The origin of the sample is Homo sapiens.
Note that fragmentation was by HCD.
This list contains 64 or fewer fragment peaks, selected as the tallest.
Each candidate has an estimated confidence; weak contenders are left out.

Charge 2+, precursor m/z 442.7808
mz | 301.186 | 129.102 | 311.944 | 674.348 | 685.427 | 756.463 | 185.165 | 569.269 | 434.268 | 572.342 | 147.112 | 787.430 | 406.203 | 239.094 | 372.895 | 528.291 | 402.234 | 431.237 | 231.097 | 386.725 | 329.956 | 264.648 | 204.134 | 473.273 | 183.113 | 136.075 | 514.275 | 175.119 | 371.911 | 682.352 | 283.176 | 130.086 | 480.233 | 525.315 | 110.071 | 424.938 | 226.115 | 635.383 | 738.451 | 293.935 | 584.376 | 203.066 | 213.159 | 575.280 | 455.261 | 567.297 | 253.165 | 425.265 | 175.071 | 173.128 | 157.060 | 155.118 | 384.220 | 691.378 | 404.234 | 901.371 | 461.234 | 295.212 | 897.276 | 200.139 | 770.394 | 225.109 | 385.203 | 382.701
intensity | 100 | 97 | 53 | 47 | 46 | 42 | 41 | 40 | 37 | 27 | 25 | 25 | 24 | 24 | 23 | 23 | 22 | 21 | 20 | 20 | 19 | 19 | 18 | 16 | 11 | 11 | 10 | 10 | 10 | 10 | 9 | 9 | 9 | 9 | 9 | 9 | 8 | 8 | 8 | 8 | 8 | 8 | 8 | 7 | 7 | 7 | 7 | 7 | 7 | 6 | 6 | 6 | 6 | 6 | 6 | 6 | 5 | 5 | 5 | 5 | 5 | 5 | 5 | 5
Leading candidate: KALVATPGK 99%
Molecular formula: C40H73N11O11
Calculated monoisotopic mass: 883.5491 Da
Bond coverage: 8 of 8
Protein's organism: Homo sapiens
Observed mass: 883.547 Da
Residues the ladder does not order: none
Ion assignments: y1 +K at 147.112, y2 +G at 204.134, y3 +P at 301.186, y4 +T at 402.234, y5 +A at 473.273, y6 +V at 572.342, y7 +L at 685.427, y8 +A at 756.463, b2 +KA at 200.139, b6 at 584.376, b8 +PG at 738.451, y1-H2O at 129.102, y1-NH3 at 130.086, y3-H2O at 283.176, y4-H2O at 384.220, y4-NH3 at 385.203, y5-H2O at 455.261, b2-NH3 at 183.113, b3-H2O at 295.212, parent-NH3++ at 434.268